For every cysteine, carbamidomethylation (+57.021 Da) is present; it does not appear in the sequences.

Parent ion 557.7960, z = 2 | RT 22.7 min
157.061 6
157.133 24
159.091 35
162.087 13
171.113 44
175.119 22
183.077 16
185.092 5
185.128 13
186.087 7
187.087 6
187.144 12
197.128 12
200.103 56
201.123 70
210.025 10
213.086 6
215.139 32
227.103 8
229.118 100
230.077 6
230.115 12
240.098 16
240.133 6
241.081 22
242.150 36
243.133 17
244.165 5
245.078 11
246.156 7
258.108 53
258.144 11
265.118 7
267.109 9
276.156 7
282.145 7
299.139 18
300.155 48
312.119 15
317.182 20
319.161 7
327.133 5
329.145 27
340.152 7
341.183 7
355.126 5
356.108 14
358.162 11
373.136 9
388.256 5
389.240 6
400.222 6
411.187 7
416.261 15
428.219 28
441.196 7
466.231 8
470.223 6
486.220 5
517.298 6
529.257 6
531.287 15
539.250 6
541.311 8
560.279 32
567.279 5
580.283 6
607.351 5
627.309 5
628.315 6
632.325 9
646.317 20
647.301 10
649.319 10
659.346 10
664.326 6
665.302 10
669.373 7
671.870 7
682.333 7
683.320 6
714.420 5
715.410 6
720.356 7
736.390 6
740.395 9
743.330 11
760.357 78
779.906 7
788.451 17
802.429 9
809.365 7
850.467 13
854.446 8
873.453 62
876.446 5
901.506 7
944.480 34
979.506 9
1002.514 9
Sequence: GLALNDDLQR 99%
PTMs: none
Calculated mass: 1113.5778 Da
Explained intensity: 20%
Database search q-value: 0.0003
Neutral mass: 1113.577 Da
Order taken from the database: G1-L2, L8-Q9
Explained peaks: 175.119 [y1] | 416.261 [y3] | 531.287 [y4] | 646.317 [y5] | 760.357 [y6] | 944.480 [y8] | 171.113 [b2] | 242.150 [b3] | 743.330 [y6-NH3] | 428.219 [y7-H2O++] | 567.279 [b6-NH3]

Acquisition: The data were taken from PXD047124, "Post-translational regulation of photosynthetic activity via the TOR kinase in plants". Source organism: Nicotiana benthamiana. The sample: material: leaf; treatment: biotin labelling; time: 2 h; extract: streptavidin enrichment of biotinylated proteins. The proteins had been digested by trypsin. Fragment spectra were generated by HCD and measured on Q Exactive.